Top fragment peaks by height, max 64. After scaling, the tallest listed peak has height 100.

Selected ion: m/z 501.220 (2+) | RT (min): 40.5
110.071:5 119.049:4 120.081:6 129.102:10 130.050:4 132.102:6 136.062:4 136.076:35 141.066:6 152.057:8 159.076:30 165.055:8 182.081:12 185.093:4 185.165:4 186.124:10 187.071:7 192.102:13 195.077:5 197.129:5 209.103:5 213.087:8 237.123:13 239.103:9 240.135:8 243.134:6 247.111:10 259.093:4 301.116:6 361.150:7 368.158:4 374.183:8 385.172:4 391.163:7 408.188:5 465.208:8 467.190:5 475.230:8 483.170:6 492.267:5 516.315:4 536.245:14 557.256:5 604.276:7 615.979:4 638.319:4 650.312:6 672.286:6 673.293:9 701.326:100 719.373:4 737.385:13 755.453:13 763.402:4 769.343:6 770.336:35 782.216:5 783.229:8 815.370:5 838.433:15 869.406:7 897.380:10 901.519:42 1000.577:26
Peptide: DANPETHAF
ID confidence: 0.99
Elemental formula: C43H60N12O16 | Theoretical neutral mass: 1000.4250 Da | Matched intensity: 33% | Bonds covered: 6 of 8 | Precursor neutral mass: 1000.425 Da
Fragment matches:
701.326	y6
159.076	a2
536.245	internal PETHA
237.123	y2
475.230	y4
374.183	y3
465.208	internal PETH
604.276	y5
187.071	b2
120.081	imm(F)
301.116	b3
408.188	y7++
110.071	imm(H)
815.370	y7
368.158	internal ETH

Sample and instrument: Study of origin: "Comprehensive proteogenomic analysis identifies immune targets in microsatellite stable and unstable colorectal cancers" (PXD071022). The biological source of the sample is Homo sapiens. Experimental condition: material: primary tumor tissue (rectum); clinical group: rectum adenocarcinoma; extract: HLA class I peptides (W6/32 immunoprecipitation). Note that the peptides were measured with no protease digestion. The instrument was Orbitrap Ascend.